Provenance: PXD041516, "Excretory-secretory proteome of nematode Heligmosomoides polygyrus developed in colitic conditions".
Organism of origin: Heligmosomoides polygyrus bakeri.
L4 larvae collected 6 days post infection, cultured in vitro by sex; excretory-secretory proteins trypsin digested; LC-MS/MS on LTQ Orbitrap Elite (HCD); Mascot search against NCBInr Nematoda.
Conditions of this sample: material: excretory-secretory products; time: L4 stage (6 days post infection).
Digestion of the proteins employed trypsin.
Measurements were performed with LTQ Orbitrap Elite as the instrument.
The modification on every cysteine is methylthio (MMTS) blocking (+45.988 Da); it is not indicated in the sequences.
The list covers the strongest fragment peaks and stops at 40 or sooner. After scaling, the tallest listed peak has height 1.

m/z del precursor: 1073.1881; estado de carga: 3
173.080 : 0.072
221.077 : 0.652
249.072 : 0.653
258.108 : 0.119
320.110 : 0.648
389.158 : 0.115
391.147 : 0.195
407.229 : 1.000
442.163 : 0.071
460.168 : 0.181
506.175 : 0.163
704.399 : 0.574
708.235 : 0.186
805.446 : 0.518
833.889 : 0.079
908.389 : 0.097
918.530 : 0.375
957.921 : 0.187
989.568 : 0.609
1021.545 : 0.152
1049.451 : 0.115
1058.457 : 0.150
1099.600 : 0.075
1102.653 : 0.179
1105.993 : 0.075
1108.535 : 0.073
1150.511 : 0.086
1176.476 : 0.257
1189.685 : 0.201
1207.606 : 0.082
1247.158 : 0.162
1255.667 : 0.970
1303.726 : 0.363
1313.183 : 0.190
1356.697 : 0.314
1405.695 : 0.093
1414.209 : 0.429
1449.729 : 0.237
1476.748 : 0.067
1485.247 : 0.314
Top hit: CVAADSDPNTRPGIEENVNSLAITPSIPYK [0.99]
Modified residues: only the fixed ones
Chemical formula: C137H221N37O48S2
Calculated mass: 3216.5431 Da
Mass error: -0.2 ppm
Explained intensity: 93%
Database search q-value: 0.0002
Protein match: Venom allergen/ancylostoma secreted protein-like 9 (G4XWX8)
Residues: 308-337
Observed mass: 3216.542 Da
Labelled peaks: a2 (221.077) | b2 (249.072) | internal-AAD (258.108) | b3 (320.110) | b4 (391.147) | y3 (407.229) | b5 (506.175) | y6 (704.399) | b7 (708.235) | y7 (805.446) | b17 2+ (908.389) | y8 (918.530) | b18 2+ (957.921) | y9 (989.568) | y19 2+ (1021.545) | b20-H2O 2+ (1049.451) | b20 2+ (1058.457) | y20 2+ (1099.600) | y10 (1102.653) | b21-H2O 2+ (1105.993) | b22 2+ (1150.511) | b11 (1176.476) | y11 (1189.685) | y23-NH3 2+ (1247.158) | y23 2+ (1255.667) | y12 (1303.726) | y24 2+ (1313.183) | y25 2+ (1356.697) | y26-NH3 2+ (1405.695) | y26 2+ (1414.209) | y27 2+ (1449.729) | y28 2+ (1485.247)